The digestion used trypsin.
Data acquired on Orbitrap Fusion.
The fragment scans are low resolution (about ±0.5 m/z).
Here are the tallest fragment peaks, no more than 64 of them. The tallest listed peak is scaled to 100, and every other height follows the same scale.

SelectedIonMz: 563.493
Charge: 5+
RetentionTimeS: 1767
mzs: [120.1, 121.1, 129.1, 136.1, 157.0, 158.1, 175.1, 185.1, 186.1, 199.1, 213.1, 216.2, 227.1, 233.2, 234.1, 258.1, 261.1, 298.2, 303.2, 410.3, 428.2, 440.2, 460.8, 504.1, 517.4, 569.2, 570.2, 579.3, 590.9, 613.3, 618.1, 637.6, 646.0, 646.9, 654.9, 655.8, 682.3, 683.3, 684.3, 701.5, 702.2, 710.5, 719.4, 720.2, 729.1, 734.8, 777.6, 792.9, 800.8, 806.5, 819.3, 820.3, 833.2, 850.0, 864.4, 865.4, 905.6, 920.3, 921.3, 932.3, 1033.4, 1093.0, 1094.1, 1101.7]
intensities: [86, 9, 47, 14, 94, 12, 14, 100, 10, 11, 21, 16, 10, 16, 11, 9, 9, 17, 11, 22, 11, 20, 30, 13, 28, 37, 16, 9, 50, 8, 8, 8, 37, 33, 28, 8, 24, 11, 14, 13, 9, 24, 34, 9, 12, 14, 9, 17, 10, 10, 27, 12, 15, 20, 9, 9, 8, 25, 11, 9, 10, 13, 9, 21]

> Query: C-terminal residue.
Arginine (R)

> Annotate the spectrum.
175.1 y(1) +R, 303.2 y(2) +Q, 440.2 y(3) +H, 569.2 y(4) +E, 682.3 y(5) +L, 819.3 y(6) +H, 410.3 y(6)++, 920.3 y(7) +T, 460.8 y(7)++, 1033.4 y(8) +L, 517.4 y(8)++, 590.9 y(9)++ +F, 654.9 y(10)++ +Q, 719.4 y(11)++ +E, 792.9 y(12)++ +F, 850.0 y(13)++ +N, 1101.7 y(17)++, 185.1 b(2) +AL, 298.2 b(3) +L, 157.0 a(2) or y(1)-H2O, 120.1 imm(F), 136.1 imm(Y), 570.2 y(4) isotope, 683.3 y(5) isotope, 820.3 y(6) isotope, 921.3 y(7) isotope

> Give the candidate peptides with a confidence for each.
- ALLVSKPDYQNFEQFLTHLEHQR, 0.99

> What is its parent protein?
Deoxyribodipyrimidine photo-lyase (phr, Q24443, Drosophila melanogaster), residues 146 to 168.

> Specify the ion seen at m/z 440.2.
The annotation at m/z 440.2 is y(3), which stands for the last 3 residues (HQR), charge 1+.